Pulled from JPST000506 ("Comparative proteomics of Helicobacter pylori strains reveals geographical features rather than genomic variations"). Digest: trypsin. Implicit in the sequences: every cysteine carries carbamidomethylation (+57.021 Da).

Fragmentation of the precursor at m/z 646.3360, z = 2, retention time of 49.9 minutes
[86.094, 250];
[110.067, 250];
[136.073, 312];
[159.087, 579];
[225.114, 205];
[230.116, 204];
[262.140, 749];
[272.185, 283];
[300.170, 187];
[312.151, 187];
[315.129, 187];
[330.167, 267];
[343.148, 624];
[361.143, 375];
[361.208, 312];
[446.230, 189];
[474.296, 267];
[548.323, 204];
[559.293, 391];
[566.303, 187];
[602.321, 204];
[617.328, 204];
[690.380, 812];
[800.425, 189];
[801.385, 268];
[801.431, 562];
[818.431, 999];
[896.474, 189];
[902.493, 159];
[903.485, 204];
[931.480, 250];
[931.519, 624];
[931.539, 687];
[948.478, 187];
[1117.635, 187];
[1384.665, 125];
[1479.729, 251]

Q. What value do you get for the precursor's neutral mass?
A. 1290.657 Da, calculated as (m/z − 1.00728) × 2.

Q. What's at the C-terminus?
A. Lysine, symbol K.

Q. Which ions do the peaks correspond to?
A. y(2) +DK = 262.14, y(3) +V = 361.21, y(4) +L = 474.30, y(6) +SE = 690.38, y(7) +Q = 818.43, y(8) +L = 931.52, y(9)++ +W = 559.29, y(7)-H2O = 800.43, y(7)-NH3 = 801.39, b(3)-H2O = 343.15, int. SEL = 330.17, immonium L/I = 86.09

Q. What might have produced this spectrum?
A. SSWLQSELVDK
Confidence: 0.99